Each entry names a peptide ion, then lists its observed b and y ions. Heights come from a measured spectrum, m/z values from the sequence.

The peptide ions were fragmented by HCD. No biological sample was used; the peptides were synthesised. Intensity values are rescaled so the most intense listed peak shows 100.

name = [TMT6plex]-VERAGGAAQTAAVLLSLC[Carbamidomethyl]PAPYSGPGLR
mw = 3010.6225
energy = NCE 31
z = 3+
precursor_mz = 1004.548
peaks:
175.119 <2%> = y1
329.239 <1%> = b1
423.727 <6%> = y8++
442.277 <2%> = y4
459.246 <1%> = y9++
499.299 <3%> = y5
507.772 <4%> = y10++
535.301 <3%> = b9++
585.825 <5%> = b10++
586.331 <5%> = y6
587.787 <10%> = y11++
621.344 <18%> = b11++
656.862 <60%> = b12++
706.396 <94%> = b13++
749.394 <2%> = y7
762.938 <100%> = b14++
819.480 <53%> = b15++
846.447 <22%> = y8
862.996 <40%> = b16++
917.484 <6%> = y9
919.539 <9%> = b17++
941.537 <2%> = b8
972.025 <2%> = y19++
999.554 <32%> = b18++
1014.537 <91%> = y10
1069.595 <3%> = b9
1083.599 <7%> = b20++
1170.643 <1%> = b10
1174.567 <56%> = y11
1213.657 <2%> = b22++
1241.680 <3%> = b11
1287.651 <20%> = y12
1312.717 <7%> = b12
1374.683 <39%> = y13
1411.786 <7%> = b13
1487.767 <17%> = y14
1524.870 <5%> = b14
1600.852 <10%> = y15
1637.954 <3%> = b15
1699.920 <2%> = y16
1724.986 <1%> = b16
1770.957 <1%> = y17
1838.070 <2%> = b17
1998.100 <1%> = b18

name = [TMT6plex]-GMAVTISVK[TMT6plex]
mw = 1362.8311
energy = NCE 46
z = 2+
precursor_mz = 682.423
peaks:
287.192 <59%> = b1
376.276 <39%> = y1
418.232 <81%> = b2
475.344 <12%> = y2
489.269 <100%> = b3
562.376 <23%> = y3
588.338 <54%> = b4
675.460 <6%> = y4
689.385 <38%> = b5
776.508 <6%> = y5
802.469 <6%> = b6
875.576 <1%> = y6
889.501 <6%> = b7

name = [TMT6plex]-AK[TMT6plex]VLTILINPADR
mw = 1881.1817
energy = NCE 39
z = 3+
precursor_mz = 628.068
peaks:
175.119 <100%> = y1
229.622 <2%> = y4++
290.146 <4%> = y2
301.207 <8%> = b1
329.736 <26%> = b2++
361.183 <2%> = y3
379.270 <51%> = b3++
435.812 <63%> = b4++
458.236 <28%> = y4
486.336 <94%> = b5++
542.878 <89%> = b6++
572.279 <24%> = y5
599.420 <100%> = b7++
655.962 <22%> = b8++
658.465 <3%> = b2
685.363 <26%> = y6
712.984 <21%> = b9++
757.534 <2%> = b3
791.498 <5%> = y12++
798.447 <21%> = y7
854.542 <5%> = b12++
870.618 <3%> = b4
911.531 <10%> = y8
971.665 <4%> = b5
1012.579 <16%> = y9
1084.749 <3%> = b6
1125.663 <8%> = y10
1197.833 <3%> = b7
1224.731 <3%> = y11

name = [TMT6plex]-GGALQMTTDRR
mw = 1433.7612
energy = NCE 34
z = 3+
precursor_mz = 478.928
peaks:
166.114 <100%> = y2++
175.119 <20%> = y1
324.675 <3%> = y5++
331.220 <10%> = y2
390.195 <3%> = y6++
415.250 <37%> = b3
528.334 <30%> = b4
630.832 <10%> = b10++
648.342 <3%> = y5
656.393 <20%> = b5
787.433 <3%> = b6
1104.556 <13%> = b9

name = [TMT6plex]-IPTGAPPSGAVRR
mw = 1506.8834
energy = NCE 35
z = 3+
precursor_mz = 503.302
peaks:
175.119 <39%> = y1
279.677 <3%> = y5++
323.193 <2%> = y6++
331.220 <2%> = y2
343.254 <73%> = b1
371.720 <35%> = y7++
420.246 <100%> = y8++
430.288 <2%> = y3
455.764 <4%> = y9++
484.275 <5%> = y10++
501.326 <1%> = y4
534.799 <5%> = y11++
558.347 <8%> = y5
583.325 <85%> = y12++
598.376 <63%> = b4
645.379 <15%> = y6
667.393 <8%> = b12++
669.413 <98%> = b5
742.432 <48%> = y7
839.485 <15%> = y8
910.522 <1%> = y9
967.543 <1%> = y10
1068.591 <2%> = y11
1165.644 <1%> = y12

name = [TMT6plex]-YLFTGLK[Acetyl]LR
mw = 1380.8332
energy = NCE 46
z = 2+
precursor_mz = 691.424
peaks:
175.119 <100%> = y1
288.203 <13%> = y2
365.235 <63%> = y6++
393.234 <96%> = b1
458.309 <9%> = y3
506.318 <62%> = b2
571.393 <4%> = y4
628.414 <17%> = y5
653.386 <33%> = b3
729.462 <13%> = y6
754.434 <20%> = b4
811.455 <53%> = b5
876.530 <17%> = y7
924.539 <11%> = b6
989.614 <14%> = y8